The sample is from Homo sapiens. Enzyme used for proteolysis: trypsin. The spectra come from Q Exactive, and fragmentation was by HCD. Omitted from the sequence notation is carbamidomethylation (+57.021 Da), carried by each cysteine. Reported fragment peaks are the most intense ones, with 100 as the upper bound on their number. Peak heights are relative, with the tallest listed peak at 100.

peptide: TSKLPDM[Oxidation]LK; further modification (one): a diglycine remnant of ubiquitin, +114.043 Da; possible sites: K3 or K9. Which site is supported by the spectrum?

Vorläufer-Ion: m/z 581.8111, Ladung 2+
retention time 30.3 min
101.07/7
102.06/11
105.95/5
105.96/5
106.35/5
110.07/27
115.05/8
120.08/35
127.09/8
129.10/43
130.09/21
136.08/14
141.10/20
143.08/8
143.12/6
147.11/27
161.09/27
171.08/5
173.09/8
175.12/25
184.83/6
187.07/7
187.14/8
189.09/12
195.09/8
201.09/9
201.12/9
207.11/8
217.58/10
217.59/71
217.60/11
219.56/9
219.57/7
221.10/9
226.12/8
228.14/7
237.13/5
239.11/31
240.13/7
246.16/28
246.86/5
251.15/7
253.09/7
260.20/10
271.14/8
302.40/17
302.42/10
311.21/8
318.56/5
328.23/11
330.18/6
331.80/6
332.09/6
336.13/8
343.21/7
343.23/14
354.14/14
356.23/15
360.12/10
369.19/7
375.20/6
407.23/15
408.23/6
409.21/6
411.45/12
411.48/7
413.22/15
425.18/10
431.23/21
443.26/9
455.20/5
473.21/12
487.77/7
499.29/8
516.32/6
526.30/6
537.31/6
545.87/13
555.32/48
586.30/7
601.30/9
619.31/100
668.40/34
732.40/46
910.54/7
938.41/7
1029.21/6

The modification is placed on K3, which gives TSK[GG]LPDM[Oxidation]LK. The signal assigned to y_1 at 147.11, y_5 at 619.31 and y_6 at 732.40 is compatible with K3 and not with K9.

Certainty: 0.99
Fragment annotation:
mz,ion
147.11,y_1
260.20,y_2
407.23,y_3
619.31,y_5
732.40,y_6
487.77,y_7^2+
189.09,b_2
431.23,b_3
129.10,y_1-H2O
130.09,y_1-NH3
343.23,y_3-CH4SO
555.32,y_5-CH4SO
601.30,y_5-H2O
668.40,y_6-CH4SO
910.54,y_7-CH4SO
171.08,b_2-H2O
413.22,b_3-H2O
526.30,b_4-H2O
161.09,a_2
360.12,internal-PDM[Oxidation]
443.26,internal-SK[GG]L
473.21,internal-LPDM[Oxidation]